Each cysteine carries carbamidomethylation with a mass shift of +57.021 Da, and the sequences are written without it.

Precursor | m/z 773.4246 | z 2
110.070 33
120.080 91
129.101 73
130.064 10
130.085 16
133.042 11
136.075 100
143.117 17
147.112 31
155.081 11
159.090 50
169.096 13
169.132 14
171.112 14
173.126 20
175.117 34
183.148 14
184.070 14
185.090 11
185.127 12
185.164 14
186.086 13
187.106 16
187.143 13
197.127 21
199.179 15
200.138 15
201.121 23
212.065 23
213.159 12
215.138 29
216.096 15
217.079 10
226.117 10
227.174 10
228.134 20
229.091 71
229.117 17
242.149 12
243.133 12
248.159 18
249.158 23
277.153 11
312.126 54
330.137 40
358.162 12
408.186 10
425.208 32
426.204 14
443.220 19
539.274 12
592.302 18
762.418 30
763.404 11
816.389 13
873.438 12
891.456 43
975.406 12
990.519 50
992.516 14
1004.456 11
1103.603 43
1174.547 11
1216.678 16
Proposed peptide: NNTLLVEGINMVTK (high)
Monoisotopic mass: 1544.8232 Da; Mass error: +7.4 ppm; Backbone bonds with an ion: 9 of 13; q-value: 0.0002; Residues whose order the peaks leave open: G8-I9, N10-V12
Explained peaks: y(1) = 147.112, y(2) = 248.159, y(5) = 592.302, y(7) = 762.418, y(8) = 891.456, y(9) = 990.519, y(10) = 1103.603, y(11) = 1216.678, b(2) = 229.091, b(3) = 330.137, b(4) = 443.220, y(1)-H2O = 129.101, y(1)-NH3 = 130.085, y(8)-H2O = 873.438, b(2)-NH3 = 212.065, b(3)-H2O = 312.126, b(4)-H2O = 425.208, b(5)-NH3 = 539.274

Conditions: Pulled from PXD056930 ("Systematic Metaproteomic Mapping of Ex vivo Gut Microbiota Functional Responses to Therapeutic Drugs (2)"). Ex vivo fecal microbiota cultured with drugs; proteins trypsin-digested; label-free nanoLC-MS/MS on C18 tip column, 1 h gradient, Orbitrap Exploris 480, DDA top-15 HCD. Proteins were digested with trypsin. Fragmentation: HCD; instrument: Orbitrap Exploris 480.